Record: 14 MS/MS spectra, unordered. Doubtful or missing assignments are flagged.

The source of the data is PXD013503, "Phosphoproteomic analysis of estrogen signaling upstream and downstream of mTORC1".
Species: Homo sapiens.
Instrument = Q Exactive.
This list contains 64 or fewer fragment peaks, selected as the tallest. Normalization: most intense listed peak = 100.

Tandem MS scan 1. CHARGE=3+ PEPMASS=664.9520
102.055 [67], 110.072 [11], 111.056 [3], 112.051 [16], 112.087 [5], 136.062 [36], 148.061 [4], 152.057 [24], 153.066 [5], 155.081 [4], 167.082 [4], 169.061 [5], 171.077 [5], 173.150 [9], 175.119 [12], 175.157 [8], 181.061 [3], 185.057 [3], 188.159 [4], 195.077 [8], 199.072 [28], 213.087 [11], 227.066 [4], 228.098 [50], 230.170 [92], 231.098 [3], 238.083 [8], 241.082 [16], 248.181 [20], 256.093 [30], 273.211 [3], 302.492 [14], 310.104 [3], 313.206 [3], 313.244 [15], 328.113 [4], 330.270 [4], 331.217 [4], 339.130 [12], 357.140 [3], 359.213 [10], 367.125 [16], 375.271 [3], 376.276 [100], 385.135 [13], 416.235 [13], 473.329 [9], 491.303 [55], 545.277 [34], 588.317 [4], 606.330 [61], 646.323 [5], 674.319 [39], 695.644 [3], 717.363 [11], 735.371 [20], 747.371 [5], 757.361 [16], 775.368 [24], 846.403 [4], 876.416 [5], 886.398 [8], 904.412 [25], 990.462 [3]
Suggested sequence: no confident match

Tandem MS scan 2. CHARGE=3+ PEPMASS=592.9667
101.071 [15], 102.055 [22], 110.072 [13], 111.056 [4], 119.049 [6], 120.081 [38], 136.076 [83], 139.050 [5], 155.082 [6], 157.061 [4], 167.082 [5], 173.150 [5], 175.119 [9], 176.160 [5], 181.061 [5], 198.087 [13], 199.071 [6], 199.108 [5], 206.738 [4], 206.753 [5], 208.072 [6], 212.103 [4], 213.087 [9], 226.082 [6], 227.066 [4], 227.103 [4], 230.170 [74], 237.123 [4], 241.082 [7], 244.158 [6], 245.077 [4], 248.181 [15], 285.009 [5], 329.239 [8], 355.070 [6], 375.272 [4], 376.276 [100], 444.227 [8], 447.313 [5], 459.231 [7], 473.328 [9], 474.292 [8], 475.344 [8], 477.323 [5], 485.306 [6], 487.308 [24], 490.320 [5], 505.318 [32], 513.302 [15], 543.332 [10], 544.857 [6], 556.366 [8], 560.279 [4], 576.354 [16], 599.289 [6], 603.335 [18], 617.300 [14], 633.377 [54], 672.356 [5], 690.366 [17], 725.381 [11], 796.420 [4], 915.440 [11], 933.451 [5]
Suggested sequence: (+229.16)-PFESS(+79.97)SSIGAEK(+229.16)
Confidence: 0.40
Runners-up: (+229.16)-PFESSS(+79.97)SIGAEK(+229.16) 0.35; (+229.16)-PFESSSS(+79.97)IGAEK(+229.16) 0.15
What each peak is (best match): 102.055 Imm-E, 120.081 Imm-F, 230.170 cleaved tag, 244.158 y2-H2O++, 376.276 y1, 474.292 b2, 487.308 y2-H2O, 505.318 y2, 576.354 y3, 603.335 b3, 633.377 y4, 672.356 b4-H2O, 690.366 b4, 933.451 b7-H3PO4

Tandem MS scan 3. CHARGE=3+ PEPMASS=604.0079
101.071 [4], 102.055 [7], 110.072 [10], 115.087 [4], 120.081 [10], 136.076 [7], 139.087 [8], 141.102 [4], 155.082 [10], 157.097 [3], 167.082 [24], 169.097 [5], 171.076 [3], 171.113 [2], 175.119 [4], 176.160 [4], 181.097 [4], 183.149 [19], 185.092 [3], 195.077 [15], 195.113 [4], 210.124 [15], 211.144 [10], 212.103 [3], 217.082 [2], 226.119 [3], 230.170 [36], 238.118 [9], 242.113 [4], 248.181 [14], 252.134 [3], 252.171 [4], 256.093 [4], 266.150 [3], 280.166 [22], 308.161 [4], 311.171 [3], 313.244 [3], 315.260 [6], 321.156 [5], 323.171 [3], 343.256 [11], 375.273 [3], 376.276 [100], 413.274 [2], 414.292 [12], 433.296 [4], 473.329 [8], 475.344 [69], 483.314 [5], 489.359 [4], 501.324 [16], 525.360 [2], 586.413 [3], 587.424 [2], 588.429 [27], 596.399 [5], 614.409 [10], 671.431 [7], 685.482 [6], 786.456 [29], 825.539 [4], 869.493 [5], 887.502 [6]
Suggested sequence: (+229.16)-LASLGDTAS(+79.97)PLVK(+229.16)
Confidence: 0.99
Error: -2.0 ppm
What each peak is: 171.113 internal-LG, 183.149 internal-PL-CO, 211.144 internal-PL, 217.082 internal-DT, 230.170 cleaved tag, 315.260 a1, 343.256 b1, 376.276 y1, 413.274 y6-H3PO4++, 414.292 b2, 473.329 a3, 475.344 y2, 483.314 b3-H2O, 501.324 b3, 586.413 a4, 588.429 y3, 596.399 b4-H2O, 614.409 b4, 671.431 b5, 685.482 y4, 786.456 b6, 825.539 y6-H3PO4, 869.493 b7-H2O, 887.502 b7

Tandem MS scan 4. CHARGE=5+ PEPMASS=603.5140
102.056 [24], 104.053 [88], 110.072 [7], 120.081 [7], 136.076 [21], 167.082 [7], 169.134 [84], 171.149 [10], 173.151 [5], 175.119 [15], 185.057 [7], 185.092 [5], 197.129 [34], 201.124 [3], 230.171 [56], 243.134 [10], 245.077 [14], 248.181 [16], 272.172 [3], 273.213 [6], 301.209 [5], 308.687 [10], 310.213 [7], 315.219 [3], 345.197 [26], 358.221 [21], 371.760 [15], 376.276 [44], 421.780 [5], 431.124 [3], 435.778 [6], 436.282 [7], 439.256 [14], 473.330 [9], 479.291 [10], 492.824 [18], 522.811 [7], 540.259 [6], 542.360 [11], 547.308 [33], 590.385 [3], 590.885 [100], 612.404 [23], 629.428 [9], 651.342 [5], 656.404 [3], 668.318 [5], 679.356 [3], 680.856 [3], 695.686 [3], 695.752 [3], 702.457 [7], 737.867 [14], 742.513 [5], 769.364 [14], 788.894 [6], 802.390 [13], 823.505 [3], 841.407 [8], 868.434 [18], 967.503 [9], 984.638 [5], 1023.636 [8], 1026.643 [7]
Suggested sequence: (+229.16)-DK(+229.16)PASSMS(+79.97)DDEMPVLEIPRK(+229.16) picked at isotope +1
Confidence: 0.80
Runners-up: (+229.16)-DK(+229.16)PASS(+79.97)MSDDEMPVLEIPRK(+229.16) picked at isotope +1 0.15
What each peak is (best match): 102.056 Imm-E, 104.053 Imm-M, 169.134 internal-PV-CO, 197.129 internal-PV, 230.171 cleaved tag, 243.134 internal-LE, 245.077 internal-DE, 248.181 y4+++, 310.213 internal-PVL, 315.219 y3++, 345.197 b1, 371.760 y4++, 376.276 y1, 435.778 b4++, 436.282 y5++, 439.256 internal-PVLE, 479.291 b5++, 492.824 y6++, 522.811 b6++, 542.360 y7++, 590.885 y8++, 612.404 y3-NH3, 629.428 y3, 656.404 y9++, 702.457 b2, 737.867 b10-H3PO4++, 742.513 y4, 802.390 b11-H3PO4++, 984.638 y6

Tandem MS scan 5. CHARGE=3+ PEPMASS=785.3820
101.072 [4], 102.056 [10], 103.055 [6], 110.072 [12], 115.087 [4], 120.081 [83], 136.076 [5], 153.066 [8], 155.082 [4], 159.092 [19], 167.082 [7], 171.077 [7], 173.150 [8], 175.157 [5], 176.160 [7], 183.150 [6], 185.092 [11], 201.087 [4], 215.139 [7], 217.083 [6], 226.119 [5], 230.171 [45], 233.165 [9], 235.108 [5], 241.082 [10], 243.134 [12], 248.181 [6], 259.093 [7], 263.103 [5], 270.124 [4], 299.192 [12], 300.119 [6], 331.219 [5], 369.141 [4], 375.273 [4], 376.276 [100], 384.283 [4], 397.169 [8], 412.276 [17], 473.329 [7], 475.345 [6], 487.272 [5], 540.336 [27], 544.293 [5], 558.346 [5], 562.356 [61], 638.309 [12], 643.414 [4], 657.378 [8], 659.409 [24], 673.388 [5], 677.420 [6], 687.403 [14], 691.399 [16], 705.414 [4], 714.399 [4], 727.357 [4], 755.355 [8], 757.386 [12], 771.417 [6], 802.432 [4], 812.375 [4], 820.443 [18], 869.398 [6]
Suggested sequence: none found

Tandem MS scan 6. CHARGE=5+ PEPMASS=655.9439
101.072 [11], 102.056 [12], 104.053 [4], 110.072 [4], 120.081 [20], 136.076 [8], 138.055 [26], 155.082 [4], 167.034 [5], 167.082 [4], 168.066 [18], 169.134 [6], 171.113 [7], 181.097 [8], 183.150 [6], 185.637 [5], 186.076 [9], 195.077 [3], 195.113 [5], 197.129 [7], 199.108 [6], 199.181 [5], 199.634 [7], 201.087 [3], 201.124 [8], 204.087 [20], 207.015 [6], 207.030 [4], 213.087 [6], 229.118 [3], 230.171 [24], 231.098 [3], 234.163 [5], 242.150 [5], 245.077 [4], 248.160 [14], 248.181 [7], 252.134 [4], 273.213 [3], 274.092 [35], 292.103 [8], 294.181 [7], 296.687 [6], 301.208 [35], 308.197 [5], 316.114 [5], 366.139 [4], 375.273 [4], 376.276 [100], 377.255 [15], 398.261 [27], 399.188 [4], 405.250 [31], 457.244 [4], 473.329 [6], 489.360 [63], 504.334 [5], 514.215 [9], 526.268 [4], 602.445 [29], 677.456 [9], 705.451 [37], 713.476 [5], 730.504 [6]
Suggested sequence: no peptide assigned

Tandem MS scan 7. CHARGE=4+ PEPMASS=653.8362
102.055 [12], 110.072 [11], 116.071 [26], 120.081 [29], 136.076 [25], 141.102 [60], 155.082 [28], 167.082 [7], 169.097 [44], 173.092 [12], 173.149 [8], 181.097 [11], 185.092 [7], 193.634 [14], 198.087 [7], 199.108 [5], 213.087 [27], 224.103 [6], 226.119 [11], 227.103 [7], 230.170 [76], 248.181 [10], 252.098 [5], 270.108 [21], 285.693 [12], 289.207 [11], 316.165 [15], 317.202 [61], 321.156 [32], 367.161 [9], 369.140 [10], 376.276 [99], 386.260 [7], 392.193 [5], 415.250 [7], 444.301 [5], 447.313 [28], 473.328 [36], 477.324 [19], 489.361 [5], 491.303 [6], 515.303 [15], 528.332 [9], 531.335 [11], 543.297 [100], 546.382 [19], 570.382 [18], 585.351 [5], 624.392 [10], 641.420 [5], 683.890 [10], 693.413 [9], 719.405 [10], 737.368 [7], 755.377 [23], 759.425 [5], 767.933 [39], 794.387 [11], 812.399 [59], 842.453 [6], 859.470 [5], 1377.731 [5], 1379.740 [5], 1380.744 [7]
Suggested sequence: (+229.16)-SPEPDGPAPAFLRQES(+79.97)FTK(+229.16)
Confidence: 0.99
Error: +2.6 ppm
What each peak is: 102.055 Imm-E, 120.081 Imm-F, 141.102 internal-PA-CO, 155.082 internal-GP, 169.097 internal-PA, 185.092 internal-PD-CO, 199.108 internal-PE-CO, 213.087 internal-PD, 226.119 internal-GPA, 227.103 internal-PE, 230.170 cleaved tag, 270.108 internal-PDG, 289.207 a1, 316.165 internal-PAF, 317.202 b1, 367.161 internal-PDGP, 376.276 y1, 386.260 a2, 477.324 y2, 515.303 a3, 543.297 b3, 585.351 internal-PAFLR, 624.392 y3, 683.890 y9-H3PO4++, 693.413 y4-H3PO4, 719.405 y10-H3PO4++, 737.368 b5-H2O, 755.377 b5, 767.933 y11-H3PO4++, 794.387 b6-H2O, 812.399 b6

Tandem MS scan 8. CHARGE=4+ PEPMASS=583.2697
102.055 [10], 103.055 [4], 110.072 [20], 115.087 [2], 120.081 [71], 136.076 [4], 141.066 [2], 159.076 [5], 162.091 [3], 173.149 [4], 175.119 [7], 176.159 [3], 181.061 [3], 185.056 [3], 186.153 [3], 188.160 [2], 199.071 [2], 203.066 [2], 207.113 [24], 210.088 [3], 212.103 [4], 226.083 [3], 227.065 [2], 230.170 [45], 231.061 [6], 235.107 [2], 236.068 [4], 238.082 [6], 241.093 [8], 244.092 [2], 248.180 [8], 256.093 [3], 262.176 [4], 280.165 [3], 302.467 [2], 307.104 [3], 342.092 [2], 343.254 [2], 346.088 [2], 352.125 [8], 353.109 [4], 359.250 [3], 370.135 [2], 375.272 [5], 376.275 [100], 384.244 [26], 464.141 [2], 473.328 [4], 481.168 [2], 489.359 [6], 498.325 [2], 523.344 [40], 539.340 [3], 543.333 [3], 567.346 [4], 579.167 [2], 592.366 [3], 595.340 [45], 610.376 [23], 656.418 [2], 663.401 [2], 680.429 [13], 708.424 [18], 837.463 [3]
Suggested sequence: not identified

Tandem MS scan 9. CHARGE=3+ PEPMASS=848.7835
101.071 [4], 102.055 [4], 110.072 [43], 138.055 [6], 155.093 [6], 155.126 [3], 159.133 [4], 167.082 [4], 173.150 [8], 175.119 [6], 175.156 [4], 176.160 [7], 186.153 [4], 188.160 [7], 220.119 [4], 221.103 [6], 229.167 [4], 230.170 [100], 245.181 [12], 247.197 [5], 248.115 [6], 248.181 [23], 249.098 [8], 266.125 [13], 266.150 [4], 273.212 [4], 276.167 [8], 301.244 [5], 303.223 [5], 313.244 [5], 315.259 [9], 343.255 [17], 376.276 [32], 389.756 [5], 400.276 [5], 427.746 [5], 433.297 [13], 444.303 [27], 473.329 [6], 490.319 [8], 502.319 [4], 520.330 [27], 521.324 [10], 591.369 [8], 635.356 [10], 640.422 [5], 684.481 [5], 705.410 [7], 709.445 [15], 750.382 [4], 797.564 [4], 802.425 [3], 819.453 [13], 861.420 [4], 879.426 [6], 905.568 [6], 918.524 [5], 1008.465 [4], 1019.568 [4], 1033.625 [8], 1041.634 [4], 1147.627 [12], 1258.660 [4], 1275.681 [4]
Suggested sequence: (+229.16)-LTPVS(+79.97)PVQHQGATVNNTNK(+229.16) picked at isotope +1
Confidence: 0.99
What each peak is: 101.071 Imm-Q, 110.072 Imm-H, 230.170 cleaved tag, 315.259 a1, 343.255 b1, 376.276 y1, 444.303 b2, 490.319 y2, 591.369 y3, 640.422 b4, 705.410 y4, 709.445 b5-H3PO4, 802.425 y5-NH3, 819.453 y5, 905.568 b7-H3PO4, 918.524 y6, 1019.568 y7, 1033.625 b8-H3PO4, 1147.627 y9, 1258.660 y10-NH3, 1275.681 y10

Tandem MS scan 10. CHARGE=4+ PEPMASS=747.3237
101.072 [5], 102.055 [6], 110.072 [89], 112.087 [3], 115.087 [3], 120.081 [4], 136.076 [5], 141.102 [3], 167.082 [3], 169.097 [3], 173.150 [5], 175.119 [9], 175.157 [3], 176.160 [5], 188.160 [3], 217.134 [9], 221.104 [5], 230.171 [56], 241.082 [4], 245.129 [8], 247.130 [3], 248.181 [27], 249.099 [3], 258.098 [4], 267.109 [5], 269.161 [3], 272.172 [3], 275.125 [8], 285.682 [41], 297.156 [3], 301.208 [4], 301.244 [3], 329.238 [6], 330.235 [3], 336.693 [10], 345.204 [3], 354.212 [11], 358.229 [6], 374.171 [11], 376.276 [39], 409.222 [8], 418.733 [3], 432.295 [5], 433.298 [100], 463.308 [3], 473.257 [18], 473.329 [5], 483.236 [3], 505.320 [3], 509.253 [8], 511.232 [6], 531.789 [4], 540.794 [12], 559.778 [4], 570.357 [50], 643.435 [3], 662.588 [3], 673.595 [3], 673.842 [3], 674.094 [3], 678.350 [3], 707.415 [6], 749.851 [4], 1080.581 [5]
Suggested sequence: not identified

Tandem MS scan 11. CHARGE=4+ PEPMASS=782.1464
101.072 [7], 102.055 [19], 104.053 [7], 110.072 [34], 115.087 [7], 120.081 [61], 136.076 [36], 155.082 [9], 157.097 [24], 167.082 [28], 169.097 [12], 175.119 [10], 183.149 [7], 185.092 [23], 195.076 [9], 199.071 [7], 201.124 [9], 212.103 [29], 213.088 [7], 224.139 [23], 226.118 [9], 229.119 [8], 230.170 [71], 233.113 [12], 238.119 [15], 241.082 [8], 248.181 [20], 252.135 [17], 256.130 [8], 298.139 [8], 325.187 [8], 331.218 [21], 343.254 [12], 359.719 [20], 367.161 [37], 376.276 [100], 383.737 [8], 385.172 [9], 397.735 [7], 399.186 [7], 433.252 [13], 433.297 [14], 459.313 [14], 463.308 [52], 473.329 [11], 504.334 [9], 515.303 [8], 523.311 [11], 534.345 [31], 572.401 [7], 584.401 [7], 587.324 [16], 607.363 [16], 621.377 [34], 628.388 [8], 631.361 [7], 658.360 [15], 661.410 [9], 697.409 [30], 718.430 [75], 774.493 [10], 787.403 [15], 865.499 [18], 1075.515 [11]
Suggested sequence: unknown

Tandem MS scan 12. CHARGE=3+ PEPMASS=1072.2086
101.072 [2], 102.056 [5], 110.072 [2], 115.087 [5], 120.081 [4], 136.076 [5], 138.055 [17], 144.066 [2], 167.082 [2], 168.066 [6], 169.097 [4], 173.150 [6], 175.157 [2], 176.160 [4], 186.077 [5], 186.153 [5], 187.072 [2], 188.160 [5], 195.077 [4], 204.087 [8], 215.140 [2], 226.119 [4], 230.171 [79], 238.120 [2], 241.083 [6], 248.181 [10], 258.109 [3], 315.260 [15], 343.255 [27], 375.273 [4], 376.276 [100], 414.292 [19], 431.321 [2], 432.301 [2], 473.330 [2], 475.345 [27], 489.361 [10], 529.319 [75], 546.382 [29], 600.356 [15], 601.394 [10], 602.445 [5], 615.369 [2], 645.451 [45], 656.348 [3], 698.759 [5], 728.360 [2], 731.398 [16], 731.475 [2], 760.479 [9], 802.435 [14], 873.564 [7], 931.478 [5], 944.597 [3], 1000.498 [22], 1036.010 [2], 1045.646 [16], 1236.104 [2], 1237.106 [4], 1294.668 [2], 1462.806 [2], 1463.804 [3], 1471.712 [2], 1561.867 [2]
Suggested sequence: no peptide assigned

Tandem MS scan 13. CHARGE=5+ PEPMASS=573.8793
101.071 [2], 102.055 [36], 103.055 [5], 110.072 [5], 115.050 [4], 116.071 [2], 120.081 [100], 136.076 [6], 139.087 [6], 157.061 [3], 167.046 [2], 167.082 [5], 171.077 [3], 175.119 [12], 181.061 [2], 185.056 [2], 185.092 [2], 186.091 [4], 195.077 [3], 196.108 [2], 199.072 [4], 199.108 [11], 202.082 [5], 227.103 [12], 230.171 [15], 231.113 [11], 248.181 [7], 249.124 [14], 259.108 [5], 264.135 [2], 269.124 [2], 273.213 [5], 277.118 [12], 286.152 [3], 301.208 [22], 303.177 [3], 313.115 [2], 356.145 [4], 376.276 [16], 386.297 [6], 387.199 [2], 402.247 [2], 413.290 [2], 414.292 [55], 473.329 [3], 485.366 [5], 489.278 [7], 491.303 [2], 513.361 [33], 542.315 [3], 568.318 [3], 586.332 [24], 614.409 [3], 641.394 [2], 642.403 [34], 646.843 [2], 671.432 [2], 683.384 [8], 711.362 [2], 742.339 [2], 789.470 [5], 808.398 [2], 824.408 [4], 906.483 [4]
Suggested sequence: no confident match

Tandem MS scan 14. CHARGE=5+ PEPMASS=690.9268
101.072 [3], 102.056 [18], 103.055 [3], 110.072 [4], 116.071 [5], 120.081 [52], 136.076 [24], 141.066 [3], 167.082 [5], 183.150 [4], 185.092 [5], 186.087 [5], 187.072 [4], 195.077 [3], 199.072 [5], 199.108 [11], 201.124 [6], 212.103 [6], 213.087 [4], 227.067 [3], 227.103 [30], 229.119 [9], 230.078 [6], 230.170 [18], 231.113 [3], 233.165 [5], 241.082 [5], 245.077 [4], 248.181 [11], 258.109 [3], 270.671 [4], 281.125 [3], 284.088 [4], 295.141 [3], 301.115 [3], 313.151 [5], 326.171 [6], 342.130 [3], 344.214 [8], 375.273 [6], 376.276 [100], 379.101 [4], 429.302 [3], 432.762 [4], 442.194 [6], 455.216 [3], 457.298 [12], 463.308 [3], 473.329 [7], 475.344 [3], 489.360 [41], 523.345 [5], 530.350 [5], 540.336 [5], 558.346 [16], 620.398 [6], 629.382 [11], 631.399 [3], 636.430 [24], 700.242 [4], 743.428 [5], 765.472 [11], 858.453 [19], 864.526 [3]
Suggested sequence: no peptide assigned